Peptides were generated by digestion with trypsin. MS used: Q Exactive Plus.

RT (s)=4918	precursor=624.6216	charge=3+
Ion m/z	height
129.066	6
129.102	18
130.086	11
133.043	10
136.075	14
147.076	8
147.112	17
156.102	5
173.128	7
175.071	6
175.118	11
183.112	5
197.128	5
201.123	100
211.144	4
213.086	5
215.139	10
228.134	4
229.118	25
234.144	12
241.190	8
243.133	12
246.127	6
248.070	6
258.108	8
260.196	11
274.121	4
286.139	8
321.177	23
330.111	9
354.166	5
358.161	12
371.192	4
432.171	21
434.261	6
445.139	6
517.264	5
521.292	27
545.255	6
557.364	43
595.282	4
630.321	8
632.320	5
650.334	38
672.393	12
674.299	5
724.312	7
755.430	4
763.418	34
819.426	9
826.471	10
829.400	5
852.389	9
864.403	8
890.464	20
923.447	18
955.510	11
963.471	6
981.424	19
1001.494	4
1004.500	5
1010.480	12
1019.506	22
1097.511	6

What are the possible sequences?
{"SSQEIETSSC(cam)LESLSSK": "99%"}

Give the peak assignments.
m/z 129.102: y1-H2O+
m/z 130.086: y1-NH3+
m/z 133.043: immonium C(cam)
m/z 147.076: a2+
m/z 147.112: y1+
m/z 175.071: b2+
m/z 234.144: y2+
m/z 321.177: y3+
m/z 371.192: internal QEI
m/z 432.171: b4+
m/z 434.261: y4+
m/z 517.264: a5+
m/z 521.292: y5+
m/z 545.255: b5+
m/z 632.320: y6-H2O+
m/z 650.334: y6+
m/z 674.299: b6+
m/z 763.418: y7+
m/z 923.447: y8+
m/z 1010.480: y9+
m/z 1097.511: y10+

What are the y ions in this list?
y1, y2, y3, y4, y5, y6, y7, y8, y9 and y10.